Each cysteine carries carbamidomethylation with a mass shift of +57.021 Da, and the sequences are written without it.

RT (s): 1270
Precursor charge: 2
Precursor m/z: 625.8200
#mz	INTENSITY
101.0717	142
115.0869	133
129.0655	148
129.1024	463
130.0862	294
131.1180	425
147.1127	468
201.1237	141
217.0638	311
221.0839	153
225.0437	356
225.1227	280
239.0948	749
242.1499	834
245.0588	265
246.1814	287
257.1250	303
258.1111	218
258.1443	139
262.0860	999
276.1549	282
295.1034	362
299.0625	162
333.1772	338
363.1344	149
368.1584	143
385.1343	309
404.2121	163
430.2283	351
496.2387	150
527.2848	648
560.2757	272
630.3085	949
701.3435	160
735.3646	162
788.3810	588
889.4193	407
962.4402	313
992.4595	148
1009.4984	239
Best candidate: IQQQ[+0.9840]QPPPGEK [likely]; alternatively IQQQQ[+0.9840]PPPGEK [unlikely]; alternatively IQQ[+0.9840]QQPPPGEK [unlikely]
From protein: Valine--tRNA ligase (VARS1, P26640)
Assignments (first sequence):
101.0717  imm Q
129.1024  y1-H2O
130.0862  y1-NH3
147.1127  y1
225.1227  b2-NH3
242.1499  b2
258.1443  y2-H2O
276.1549  y2
333.1772  y3
430.2283  y4
527.2848  y5
560.2757  y10-H2O²⁺
735.3646  y7-NH3
992.4595  y9-NH3
1009.4984  y9

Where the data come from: The sample was obtained from Homo sapiens. Proteomic profiling of human erythropoiesis, with erythroid cells differentiated in culture from umbilical cord blood progenitors and sampled at seven stages of differentiation. Proteins were quantified label-free across the differentiation time course. Experimental condition: material: cord blood-derived erythroid cells; method: label-free, Q Exactive. Protease used: trypsin. MS/MS fragmentation: HCD.